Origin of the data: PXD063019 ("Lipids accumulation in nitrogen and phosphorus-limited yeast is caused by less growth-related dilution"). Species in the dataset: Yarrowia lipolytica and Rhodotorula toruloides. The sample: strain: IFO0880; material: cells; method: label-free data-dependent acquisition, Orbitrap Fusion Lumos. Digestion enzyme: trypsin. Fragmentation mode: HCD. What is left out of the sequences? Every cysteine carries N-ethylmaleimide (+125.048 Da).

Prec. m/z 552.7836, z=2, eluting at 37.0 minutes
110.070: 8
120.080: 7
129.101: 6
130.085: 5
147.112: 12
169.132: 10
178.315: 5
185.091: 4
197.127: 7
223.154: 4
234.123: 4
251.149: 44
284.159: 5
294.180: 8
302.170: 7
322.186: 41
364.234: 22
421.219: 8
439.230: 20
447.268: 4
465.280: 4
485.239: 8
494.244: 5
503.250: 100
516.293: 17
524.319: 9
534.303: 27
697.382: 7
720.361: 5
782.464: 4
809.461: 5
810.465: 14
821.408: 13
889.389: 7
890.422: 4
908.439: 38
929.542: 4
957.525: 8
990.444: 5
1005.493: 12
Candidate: VPSTEMEAIK - 99%
Modifications: none
Monoisotopic mass: 1103.5533 Da
Precursor mass error: -0.6 ppm
Bonds covered: 5 of 9
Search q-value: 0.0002
Precursor neutral mass: 1103.553 Da
Order not shown by the fragments: E5-I9
Fragment ions: 129.101 = y1-H2O, 130.085 = y1-NH3, 147.112 = y1, 169.132 = a2, 185.091 = internal PS, 197.127 = b2, 284.159 = b3, 494.244 = y9-H2O^2, 503.250 = y9^2, 720.361 = y6, 821.408 = y7, 890.422 = y8-H2O, 908.439 = y8, 1005.493 = y9